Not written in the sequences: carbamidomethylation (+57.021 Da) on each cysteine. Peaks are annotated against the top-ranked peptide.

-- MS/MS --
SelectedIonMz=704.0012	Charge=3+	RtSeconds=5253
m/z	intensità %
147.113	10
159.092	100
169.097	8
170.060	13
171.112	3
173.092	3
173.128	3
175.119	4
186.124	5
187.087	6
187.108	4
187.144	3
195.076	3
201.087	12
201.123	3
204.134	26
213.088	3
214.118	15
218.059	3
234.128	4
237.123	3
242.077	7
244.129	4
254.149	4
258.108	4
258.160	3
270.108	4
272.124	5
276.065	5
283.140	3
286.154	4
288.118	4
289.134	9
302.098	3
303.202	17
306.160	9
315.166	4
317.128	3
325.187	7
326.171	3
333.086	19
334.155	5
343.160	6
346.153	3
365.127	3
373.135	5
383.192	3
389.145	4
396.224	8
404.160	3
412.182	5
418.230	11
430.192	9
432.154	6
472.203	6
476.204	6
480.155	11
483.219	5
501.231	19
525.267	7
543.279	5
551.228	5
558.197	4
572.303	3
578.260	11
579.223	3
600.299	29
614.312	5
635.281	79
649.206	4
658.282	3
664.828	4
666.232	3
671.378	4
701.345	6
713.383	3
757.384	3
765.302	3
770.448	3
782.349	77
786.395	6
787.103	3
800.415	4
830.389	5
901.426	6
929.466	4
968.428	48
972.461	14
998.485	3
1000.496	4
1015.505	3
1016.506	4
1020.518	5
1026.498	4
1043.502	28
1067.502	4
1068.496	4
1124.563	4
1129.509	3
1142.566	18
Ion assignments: {"147.113": "y1", "204.134": "y2", "303.202": "y3", "418.230": "y4", "578.260": "y5", "635.281": "y6", "782.349": "y7", "968.428": "y8", "1067.502": "y9", "214.118": "b3", "343.160": "b4", "430.192": "b5", "543.279": "b6", "671.378": "b7", "786.395": "b8", "972.461": "b10", "1043.502": "b11", "1142.566": "b12", "664.828": "b13++", "187.108": "y2-NH3", "476.204": "y8-NH3++", "412.182": "b5-H2O", "525.267": "b6-H2O", "1124.563": "b12-H2O", "186.124": "a3", "315.166": "a4", "1015.505": "a11", "171.112": "int(AV)", "173.092": "int(AE-CO)", "173.128": "int(SI-CO)", "201.087": "int(AE)", "201.123": "int(SI)", "218.059": "int(GC)", "244.129": "int(KD)", "258.108": "int(GEA)", "258.160": "int(VW-CO)", "270.108": "int(AES-H2O)", "272.124": "int(AAE)", "276.065": "int(CD)", "286.154": "int(VW)", "288.118": "int(AES)", "302.098": "int(DGE)", "306.160": "int(WF-CO)", "333.086": "int(GCD)", "334.155": "int(WF)", "365.127": "int(FGC)", "373.135": "int(DGEA)", "432.154": "int(GCDV)", "480.155": "int(FGCD)", "159.092": "immonium W", "1068.496": "y9 isotope"}
Assignment: AAAESIKDGEAVWFGCDVGK, very strong
Modified residues: only the fixed ones; Chemical formula: C92H140N24O31S; Mass error: -0.9 ppm; Matched intensity: 72%; Cleavages seen: 16 of 19; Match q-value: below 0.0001; Order taken from the database: G9-E10

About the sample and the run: Sample origin: Dicentrarchus labrax. Sample details: material: liver; time: 85 days of feeding. enzyme=trypsin. Measured on Q Exactive.